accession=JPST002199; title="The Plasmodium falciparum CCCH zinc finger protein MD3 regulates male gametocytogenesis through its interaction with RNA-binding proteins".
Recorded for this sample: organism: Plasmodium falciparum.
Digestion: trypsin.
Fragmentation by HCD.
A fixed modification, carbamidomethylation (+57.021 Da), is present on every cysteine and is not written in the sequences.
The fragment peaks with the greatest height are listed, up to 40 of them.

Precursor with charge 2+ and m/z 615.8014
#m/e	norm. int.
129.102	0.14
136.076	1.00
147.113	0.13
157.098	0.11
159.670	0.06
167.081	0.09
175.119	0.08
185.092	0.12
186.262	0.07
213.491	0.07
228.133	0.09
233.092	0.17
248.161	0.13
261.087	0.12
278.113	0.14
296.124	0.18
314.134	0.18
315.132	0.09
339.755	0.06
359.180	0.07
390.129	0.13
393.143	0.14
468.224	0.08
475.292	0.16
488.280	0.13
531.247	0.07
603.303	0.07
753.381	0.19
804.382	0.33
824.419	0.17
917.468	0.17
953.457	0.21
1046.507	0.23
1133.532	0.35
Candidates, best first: {"PSEINSDIAER": "99%"}
Modified residues: none
Formula: C50H83N15O21
Precursor error: -0.4 ppm
Cleavages seen: 7 of 10
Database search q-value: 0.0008
Neutral mass: 1229.588 Da
Residues the ladder does not order: N5-S6, I8-E10
Explained peaks: a2 at 157.098; b2-H2O at 167.081; y1 at 175.119; b2 at 185.092; b3-H2O at 296.124; b3 at 314.134; y4 at 488.280; y5 at 603.303; y7 at 804.382; y8 at 917.468; y9 at 1046.507; y10 at 1133.532